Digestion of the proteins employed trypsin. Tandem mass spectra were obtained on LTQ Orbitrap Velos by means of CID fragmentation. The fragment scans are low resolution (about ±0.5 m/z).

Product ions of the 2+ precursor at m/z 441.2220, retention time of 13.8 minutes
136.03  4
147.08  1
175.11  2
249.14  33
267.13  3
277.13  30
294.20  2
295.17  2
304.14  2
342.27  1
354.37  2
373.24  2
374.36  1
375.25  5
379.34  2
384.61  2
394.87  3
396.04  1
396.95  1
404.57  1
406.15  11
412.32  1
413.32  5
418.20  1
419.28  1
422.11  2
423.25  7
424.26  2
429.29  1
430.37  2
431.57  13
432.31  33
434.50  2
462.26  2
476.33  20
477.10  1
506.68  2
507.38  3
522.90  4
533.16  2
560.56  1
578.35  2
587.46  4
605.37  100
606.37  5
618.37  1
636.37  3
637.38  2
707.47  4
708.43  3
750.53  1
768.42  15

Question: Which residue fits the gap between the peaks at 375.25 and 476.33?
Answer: Peak-to-peak difference 101.08; matches threonine (T), residue mass 101.05.

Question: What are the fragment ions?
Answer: 605.37 [y5] | 432.31 [parent-H2O^2] | 249.14 [a2] | 277.13 [b2] | 476.33 [y4] | 768.42 [y6] | 406.15 [b3] | 606.37 [y5 isotope] | 375.25 [y3] | 707.47 [b6] | 587.46 [y5-H2O] | 136.03 [Imm-Y] | 507.38 [b4]

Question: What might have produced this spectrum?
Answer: IYETAER - almost certain, 99%

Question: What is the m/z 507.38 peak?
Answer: m/z 507.38 corresponds to b4, i.e. the first 4 residues (IYET), charge 1+.

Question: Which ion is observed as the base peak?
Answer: Ion: y5. m/z: 605.37. Corresponds to the last 5 residues (ETAER), charge 1+.

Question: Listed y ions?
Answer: y3, y4, y5 and y6.